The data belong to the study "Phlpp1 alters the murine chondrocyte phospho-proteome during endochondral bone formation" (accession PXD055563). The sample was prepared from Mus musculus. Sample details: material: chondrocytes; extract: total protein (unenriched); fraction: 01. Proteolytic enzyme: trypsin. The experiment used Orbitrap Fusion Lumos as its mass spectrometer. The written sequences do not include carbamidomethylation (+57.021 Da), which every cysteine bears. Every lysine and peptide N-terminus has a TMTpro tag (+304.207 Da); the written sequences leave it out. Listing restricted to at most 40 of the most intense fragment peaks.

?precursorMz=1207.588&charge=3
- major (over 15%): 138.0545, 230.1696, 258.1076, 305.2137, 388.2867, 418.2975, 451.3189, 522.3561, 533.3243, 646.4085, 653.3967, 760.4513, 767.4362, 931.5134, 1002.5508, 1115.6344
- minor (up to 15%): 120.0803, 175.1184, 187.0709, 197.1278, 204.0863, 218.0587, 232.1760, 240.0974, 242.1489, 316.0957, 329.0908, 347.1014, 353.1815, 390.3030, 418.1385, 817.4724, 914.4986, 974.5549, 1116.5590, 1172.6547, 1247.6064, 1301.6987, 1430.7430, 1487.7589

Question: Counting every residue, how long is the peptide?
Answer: 27 residues in total.

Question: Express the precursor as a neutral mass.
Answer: The expression (m/z − 1.00728) × 3 evaluates to 3619.742 Da.

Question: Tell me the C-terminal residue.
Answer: Lysine (K)

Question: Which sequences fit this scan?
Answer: LDLNGNALGEEGCEQLQEVMDSFNMAK - almost certain

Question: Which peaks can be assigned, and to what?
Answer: 451.32 [y1]; 522.36 [y2]; 653.40 [y3]; 767.44 [y4]; 914.50 [y5]; 1116.56 [y7]; 1247.61 [y8]; 418.30 [b1]; 533.32 [b2]; 646.41 [b3]; 760.45 [b4]; 817.47 [b5]; 931.51 [b6]; 1002.55 [b7]; 1115.63 [b8]; 1172.65 [b9]; 1301.70 [b10]; 1430.74 [b11]; 1487.76 [b12]; 390.30 [a1]; 974.55 [a7]; 187.07 [internal-GE]; 218.06 [internal-GC]; 240.10 [internal-EQ-18]; 242.15 [internal-QL]; 258.11 [internal-EQ]; 329.09 [internal-EGC-18]; 347.10 [internal-EGC]; 418.14 [internal-CEQ]; 120.08 [immonium F]; 305.21 [intact tag]

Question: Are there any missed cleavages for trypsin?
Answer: No.

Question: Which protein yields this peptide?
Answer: Ran GTPase-activating protein 1 (Rangap1, P46061), residues 326 to 352.

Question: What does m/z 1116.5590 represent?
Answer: The signal at m/z 1116.5590 is annotated y7: the last 7 residues (DSFNMAK), charge 1+.

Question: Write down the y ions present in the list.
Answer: y1, y2, y3, y4, y5, y7 and y8.